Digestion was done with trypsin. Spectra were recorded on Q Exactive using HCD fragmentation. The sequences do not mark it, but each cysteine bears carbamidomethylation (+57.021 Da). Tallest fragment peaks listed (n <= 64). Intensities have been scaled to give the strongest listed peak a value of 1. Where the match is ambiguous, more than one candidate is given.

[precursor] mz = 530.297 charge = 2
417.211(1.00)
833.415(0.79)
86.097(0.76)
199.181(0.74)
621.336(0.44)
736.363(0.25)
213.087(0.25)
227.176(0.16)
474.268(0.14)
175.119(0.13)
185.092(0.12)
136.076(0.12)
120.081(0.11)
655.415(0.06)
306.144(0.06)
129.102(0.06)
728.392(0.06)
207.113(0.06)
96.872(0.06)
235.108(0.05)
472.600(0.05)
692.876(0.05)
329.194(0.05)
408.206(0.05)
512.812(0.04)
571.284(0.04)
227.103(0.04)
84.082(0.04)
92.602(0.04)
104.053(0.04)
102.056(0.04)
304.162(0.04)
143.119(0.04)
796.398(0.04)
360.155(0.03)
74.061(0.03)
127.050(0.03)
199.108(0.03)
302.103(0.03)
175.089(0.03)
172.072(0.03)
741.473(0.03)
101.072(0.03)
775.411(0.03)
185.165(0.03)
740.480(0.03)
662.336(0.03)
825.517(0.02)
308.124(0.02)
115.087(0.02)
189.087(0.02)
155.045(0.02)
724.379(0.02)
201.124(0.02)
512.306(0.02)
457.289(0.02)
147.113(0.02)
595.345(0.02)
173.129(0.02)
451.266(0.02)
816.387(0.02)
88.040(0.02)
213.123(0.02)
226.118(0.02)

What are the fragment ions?
86.097 [immonium L/I] | 88.040 [immonium D] | 102.056 [immonium E] | 120.081 [immonium F] | 175.119 [y1] | 185.092 [internal PD-28] | 199.181 [a2] | 213.087 [internal PD] | 227.176 [b2] | 304.162 [y2] | 360.155 [internal PDF] | 408.206 [y7-18^2] | 417.211 [y7^2] | 474.268 [y4] | 621.336 [y5] | 736.363 [y6] | 816.387 [y7-17] | 833.415 [y7]

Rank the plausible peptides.
LIPDFGIER
Match probability: 99%
Next best: none

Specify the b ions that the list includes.
b2.

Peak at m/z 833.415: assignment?
m/z 833.415 = y7; the last 7 residues (PDFGIER), charge 1+.

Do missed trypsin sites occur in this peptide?
There are none.

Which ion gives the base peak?
The identity of the m/z 417.211 peak is y7^2: the last 7 residues (PDFGIER), charge 2+.